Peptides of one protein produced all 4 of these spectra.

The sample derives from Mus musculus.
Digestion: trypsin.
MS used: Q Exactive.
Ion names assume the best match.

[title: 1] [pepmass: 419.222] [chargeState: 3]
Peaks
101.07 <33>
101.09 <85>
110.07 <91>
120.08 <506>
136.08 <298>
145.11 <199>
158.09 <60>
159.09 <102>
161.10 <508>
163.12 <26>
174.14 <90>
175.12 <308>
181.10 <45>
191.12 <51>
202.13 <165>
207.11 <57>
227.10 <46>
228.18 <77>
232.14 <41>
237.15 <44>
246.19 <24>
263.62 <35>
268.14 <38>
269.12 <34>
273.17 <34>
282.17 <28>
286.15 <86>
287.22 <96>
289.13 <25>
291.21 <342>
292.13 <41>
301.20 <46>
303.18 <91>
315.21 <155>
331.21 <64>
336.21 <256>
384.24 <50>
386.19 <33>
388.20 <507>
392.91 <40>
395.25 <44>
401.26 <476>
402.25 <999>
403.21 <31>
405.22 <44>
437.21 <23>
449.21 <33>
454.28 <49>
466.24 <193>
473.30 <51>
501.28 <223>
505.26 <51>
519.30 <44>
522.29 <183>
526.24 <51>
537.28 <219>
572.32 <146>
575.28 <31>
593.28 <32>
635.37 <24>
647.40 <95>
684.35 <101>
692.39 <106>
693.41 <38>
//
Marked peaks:
y1+ +R 175.12
y2+ +Q 303.18
y3+ +Y 466.24
y4+ +A 537.28
y5+ +F 684.35
b1+ +[+144.1021]-Q 273.17
b2+ +D 388.20
b3+ +I 501.28
b4+ +A 572.32
y1-NH3+ 158.09
y2-NH3+ 286.15
y3-NH3+ 449.21
Imm-Q 101.07
Imm-F 120.08
Imm-Y 136.08
intact tag 145.11
Candidate: [+144.1021]-QDIAFAYQR
Estimated confidence: secure, 99%
Other candidates: none found

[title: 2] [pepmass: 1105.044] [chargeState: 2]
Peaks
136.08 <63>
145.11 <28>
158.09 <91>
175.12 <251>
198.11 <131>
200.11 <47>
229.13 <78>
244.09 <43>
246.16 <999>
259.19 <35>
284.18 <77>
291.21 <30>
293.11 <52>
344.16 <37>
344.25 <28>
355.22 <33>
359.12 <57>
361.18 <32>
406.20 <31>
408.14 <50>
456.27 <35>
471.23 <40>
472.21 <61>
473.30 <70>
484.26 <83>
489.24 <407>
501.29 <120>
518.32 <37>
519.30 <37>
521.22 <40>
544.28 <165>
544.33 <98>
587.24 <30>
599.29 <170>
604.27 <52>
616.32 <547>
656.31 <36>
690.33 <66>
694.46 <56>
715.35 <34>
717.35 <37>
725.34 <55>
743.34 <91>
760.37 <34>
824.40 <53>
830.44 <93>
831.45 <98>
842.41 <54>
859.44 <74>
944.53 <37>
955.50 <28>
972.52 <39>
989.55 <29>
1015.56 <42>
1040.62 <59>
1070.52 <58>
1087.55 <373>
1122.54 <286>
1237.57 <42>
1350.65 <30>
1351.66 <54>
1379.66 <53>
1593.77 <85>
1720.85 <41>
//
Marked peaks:
y1+ +R 175.12
y2+ +A 246.16
y3+ +D 361.18
y4+ +Q 489.24
y5+ +D 604.27
y6+ +I 717.35
y7+ +L 830.44
y9+ +YE 1122.54
y10+ +D 1237.57
y11+ +I 1350.65
y14+ +GSV 1593.77
b3+ +[+144.1021]-RAE 501.29
b4+ +D 616.32
b6+ +GS 760.37
b7+ +V 859.44
b8+ +I 972.52
b9+ +D 1087.55
b9++ 544.28
b11+ +YE 1379.66
b11++ 690.33
b14+ +LID 1720.85
y1-NH3+ 158.09
y2-NH3+ 229.13
y3-NH3+ 344.16
y4-H2O+ 471.23
y4-NH3+ 472.21
y5-NH3+ 587.24
b2-NH3+ 355.22
b3-NH3+ 484.26
b4-NH3+ 599.29
b5-NH3+ 656.31
b6-NH3+ 743.34
b7-NH3+ 842.41
b8-NH3+ 955.50
b9-NH3+ 1070.52
a2+ 344.25
a3+ 473.30
a7+ 831.45
a8+ 944.53
a11+ 1351.66
DQ internal 244.09
YE internal 293.11
DQD internal 359.12
YEL internal 406.20
DYE internal 408.14
IDYE internal 521.22
Imm-Y 136.08
intact tag 145.11
Candidate: [+144.1021]-RAEDGSVIDYELIDQDAR
Estimated confidence: secure, 99%
Other candidates: none found

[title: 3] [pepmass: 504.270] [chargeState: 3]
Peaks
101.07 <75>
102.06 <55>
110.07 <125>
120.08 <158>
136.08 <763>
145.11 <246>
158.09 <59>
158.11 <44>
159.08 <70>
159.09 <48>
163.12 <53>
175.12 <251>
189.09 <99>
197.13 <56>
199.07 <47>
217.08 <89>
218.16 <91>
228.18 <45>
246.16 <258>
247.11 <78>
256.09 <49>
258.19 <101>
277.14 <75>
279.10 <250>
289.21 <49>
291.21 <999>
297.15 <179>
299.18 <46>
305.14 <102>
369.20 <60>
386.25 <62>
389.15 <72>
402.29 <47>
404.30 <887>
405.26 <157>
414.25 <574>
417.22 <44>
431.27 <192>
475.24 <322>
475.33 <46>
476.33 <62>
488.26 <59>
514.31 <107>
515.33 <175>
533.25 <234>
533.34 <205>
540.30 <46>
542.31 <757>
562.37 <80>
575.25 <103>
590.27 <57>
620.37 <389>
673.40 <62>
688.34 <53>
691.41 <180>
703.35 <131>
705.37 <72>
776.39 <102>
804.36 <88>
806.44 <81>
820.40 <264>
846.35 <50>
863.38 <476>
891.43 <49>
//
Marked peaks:
y1+ +K[+144.1021] 291.21
y2+ +L 404.30
y3+ +E 533.34
y4+ +S 620.37
y5+ +A 691.41
y6+ +D 806.44
b1+ +[+144.1021]-T 246.16
b3+ +PA 414.25
b4+ +Q 542.31
b5+ +Y 705.37
b6+ +D 820.40
b7+ +A 891.43
y3-H2O+ 515.33
y5-H2O+ 673.40
b5-NH3+ 688.34
a1+ 218.16
a3+ 386.25
a4+ 514.31
AS internal 159.08
SE-CO internal 189.09
SE-H2O internal 199.07
SE internal 217.08
YD internal 279.10
PAQ internal 297.15
PAQYD internal 575.25
Imm-Q 101.07
Imm-E 102.06
Imm-Y 136.08
intact tag 145.11
Candidate: [+144.1021]-TPAQYDASELK[+144.1021]
Estimated confidence: secure, 99%
Other candidates: none found

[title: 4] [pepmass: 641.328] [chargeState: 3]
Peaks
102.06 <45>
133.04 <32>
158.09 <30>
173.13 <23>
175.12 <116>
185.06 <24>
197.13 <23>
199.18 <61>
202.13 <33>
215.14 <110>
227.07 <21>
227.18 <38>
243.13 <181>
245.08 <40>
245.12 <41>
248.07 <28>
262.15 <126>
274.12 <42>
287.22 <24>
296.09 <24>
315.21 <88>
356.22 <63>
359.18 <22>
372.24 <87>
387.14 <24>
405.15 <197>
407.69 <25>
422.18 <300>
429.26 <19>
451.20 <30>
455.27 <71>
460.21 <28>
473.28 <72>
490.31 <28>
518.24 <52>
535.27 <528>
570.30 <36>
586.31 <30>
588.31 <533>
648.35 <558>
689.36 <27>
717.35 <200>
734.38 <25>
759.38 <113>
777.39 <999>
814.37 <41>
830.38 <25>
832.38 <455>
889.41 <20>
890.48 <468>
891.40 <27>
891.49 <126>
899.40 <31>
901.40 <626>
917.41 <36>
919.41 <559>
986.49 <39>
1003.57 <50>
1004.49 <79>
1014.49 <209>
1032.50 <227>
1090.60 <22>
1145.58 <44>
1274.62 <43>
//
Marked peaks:
y1+ +R 175.12
y2+ +S 262.15
y3+ +C[+57.0215] 422.18
y4+ +I 535.27
y5+ +I 648.35
y6+ +E 777.39
y7+ +I 890.48
y8+ +L 1003.57
y9+ +S 1090.60
b1+ +[+144.1021]-G 202.13
b2+ +L 315.21
b3+ +G 372.24
b4+ +T 473.28
b5+ +D 588.31
b6+ +E 717.35
b7+ +D 832.38
b8+ +S 919.41
b9+ +L 1032.50
b10+ +I 1145.58
b11+ +E 1274.62
y1-NH3+ 158.09
y2-NH3+ 245.12
y3-NH3+ 405.15
y4-NH3+ 518.24
y6-H2O+ 759.38
b4-H2O+ 455.27
b5-H2O+ 570.30
b7-H2O+ 814.37
b8-H2O+ 901.40
b9-H2O+ 1014.49
a2+ 287.22
a6+ 689.36
LI-CO internal 199.18
IE-CO internal 215.14
DE-H2O internal 227.07
LI internal 227.18
IE internal 243.13
DE internal 245.08
C[+57.0215]S internal 248.07
IC[+57.0215] internal 274.12
LIE internal 356.22
Imm-E 102.06
Imm-C(cam) 133.04
Candidate: [+144.1021]-GLGTDEDSLIEIIC[+57.0215]SR
Estimated confidence: secure, 99%
Other candidates: none found

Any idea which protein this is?
Annexin A2 (Anxa2, P07356).

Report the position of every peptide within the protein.
QDIAFAYQR (69-77), TPAQYDASELK (105-115), GLGTDEDSLIEIICSR (120-135), RAEDGSVIDYELIDQDAR (179-196).

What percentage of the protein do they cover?
54 of 339 residues covered (16%).